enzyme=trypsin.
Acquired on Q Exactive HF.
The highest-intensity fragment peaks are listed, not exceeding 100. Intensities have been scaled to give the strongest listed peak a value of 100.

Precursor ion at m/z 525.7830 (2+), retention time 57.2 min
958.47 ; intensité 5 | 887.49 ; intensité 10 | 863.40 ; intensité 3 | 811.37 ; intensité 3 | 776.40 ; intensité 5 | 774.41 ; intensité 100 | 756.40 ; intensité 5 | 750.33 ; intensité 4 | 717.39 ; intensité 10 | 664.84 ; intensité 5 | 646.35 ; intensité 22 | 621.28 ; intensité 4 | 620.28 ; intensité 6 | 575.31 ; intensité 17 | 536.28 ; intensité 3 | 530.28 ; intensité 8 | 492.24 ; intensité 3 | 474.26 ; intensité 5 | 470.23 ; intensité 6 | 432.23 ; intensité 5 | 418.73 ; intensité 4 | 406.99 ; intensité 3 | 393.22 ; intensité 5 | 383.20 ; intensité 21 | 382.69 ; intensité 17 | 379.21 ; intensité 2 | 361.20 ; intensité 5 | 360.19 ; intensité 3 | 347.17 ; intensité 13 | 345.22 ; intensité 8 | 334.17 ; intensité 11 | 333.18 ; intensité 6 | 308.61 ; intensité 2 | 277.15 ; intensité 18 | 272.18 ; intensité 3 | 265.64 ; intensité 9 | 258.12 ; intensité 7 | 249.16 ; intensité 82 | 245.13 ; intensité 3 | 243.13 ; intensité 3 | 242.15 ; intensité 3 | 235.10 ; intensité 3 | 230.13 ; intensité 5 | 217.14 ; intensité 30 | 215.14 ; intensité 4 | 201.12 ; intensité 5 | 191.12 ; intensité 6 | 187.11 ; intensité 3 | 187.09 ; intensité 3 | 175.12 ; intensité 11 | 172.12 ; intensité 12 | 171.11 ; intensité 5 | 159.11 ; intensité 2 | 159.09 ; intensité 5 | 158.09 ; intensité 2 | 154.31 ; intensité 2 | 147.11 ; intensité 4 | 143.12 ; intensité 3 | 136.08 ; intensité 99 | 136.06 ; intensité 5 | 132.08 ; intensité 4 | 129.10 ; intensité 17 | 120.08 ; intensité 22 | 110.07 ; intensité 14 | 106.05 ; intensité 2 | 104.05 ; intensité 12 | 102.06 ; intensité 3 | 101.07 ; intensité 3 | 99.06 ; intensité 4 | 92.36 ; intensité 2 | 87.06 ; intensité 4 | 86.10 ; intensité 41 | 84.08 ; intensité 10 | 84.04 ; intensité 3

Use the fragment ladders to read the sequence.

The neutral mass is 1049.551 Da for the 2+ precursor at m/z 525.7830.

With water plus a proton (19.018) as the starting point, the y ladder from the C-terminus reads:
y1 175.12: +156.10 = R
y3 345.22: +170.10 = maybe A + V, or G + L/I; order not shown
y4 474.26: +129.04 = E
y5 575.31: +101.05 = T
y6 646.35: +71.04 = A
y7 717.39: +71.04 = A
y8 774.41: +57.02 = G
y9 887.49: +113.08 = L/I
Mass difference, last y ion to MH+: 163.07 = Y

From the N-terminus, the b series, with one proton (1.007) as its origin:
b2 277.15: +276.14 = maybe L/I + Y; order not shown
b3 334.17: +57.02 = G

Combined: YLGAATE<170.10>R. These steps give only the mass of each gap. Leu and Ile weigh the same, so both are written L.

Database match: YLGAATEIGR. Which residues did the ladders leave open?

170.10: IG, 170.106 by calculation
The whole peptide comes to 1049.551 Da, against 1049.551 measured.

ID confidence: high
Peak annotations: {"imm. E-H2O": 84.04, "imm. L/I": 86.10, "imm. E": 102.06, "imm. Y": 136.08, "internal-LG-CO": 143.12, "y1-NH3+": 158.09, "internal-LG": 171.11, "y1+": 175.12, "internal-EI-CO": 215.14, "internal-LGA": 242.15, "internal-EI": 243.13, "a2+": 249.16, "b2+": 277.15, "b3+": 334.17, "y3+": 345.22, "y4+": 474.26, "y5+": 575.31, "y6+": 646.35, "y7+": 717.39, "y8-H2O+": 756.40, "y8+": 774.41, "y9+": 887.49}